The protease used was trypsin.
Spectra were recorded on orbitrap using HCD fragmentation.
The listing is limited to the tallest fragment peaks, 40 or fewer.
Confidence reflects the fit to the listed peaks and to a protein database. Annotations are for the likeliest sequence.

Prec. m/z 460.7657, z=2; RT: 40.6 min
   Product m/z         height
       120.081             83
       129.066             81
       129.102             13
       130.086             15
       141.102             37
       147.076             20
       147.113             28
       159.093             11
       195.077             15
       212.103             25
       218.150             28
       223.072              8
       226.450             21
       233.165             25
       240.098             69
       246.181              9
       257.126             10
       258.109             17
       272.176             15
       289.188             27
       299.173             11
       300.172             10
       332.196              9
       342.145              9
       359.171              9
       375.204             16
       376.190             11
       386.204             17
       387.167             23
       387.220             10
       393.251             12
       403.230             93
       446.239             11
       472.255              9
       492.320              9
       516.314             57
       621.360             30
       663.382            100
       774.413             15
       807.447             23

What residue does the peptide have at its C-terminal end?
K = lysine.

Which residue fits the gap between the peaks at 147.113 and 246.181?
The separation is 99.068, consistent with valine (V) at residue mass 99.068.

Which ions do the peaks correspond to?
F immonium (120.081) | y1-H2O (129.102) | y1-NH3 (130.086) | y1 (147.113) | W immonium (159.093) | y2 (246.181) | a2 (272.176) | b2 (300.172) | internal EVF (376.190) | y3 (393.251) | y4 (492.320) | y5 (621.360) | b6 (774.413) | y6 (807.447)

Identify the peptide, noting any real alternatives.
LWEVFVK, probability 99%

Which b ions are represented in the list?
b2 and b6.